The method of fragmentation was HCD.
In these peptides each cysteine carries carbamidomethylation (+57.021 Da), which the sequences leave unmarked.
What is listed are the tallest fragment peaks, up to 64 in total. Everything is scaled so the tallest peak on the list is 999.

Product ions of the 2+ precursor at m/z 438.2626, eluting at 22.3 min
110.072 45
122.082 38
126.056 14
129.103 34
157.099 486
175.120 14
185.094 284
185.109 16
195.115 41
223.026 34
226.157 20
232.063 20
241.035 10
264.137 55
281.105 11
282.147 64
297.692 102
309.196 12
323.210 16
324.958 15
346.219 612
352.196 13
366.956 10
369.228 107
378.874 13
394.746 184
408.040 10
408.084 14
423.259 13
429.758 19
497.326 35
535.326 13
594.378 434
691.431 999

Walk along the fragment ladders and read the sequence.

The 2+ precursor ion, m/z 438.2626, has neutral mass 874.511 Da.

y ions in order from the C-terminus, measured from water plus a proton (19.018):
y1 175.120: +156.102 = R
y3 369.228: +194.108 = perhaps P + P
y4 497.326: +128.098 = K
y5 594.378: +97.052 = P
y6 691.431: +97.053 = P
What is left from the last y ion to MH+: 184.09 = a gap (could be P + S, in either order)

b ions in order from the N-terminus, measured from a proton (1.007):
b2 185.094: +184.087 = a gap (could be P + S, in either order)
b3 282.147: +97.053 = P

So far the sequence reads (184.087 Da)PPK(194.108 Da)R, with masses in place of the unread parts.

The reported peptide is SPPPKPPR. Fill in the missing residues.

- SP: calculated 184.085, observed 184.087
- PP: calculated 194.106, observed 194.108
The whole peptide comes to 874.502 Da, against 874.511 measured.

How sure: 0.99
Marked peaks:
y1: 175.12
y3: 369.23
y4: 497.33
y5: 594.38
y5++: 297.69
y6: 691.43
y6++: 346.22
y7++: 394.75
b2: 185.09
b3: 282.15
b3-H2O: 264.14
a2: 157.10
PP internal: 195.12
PK internal: 226.16
PPK internal: 323.21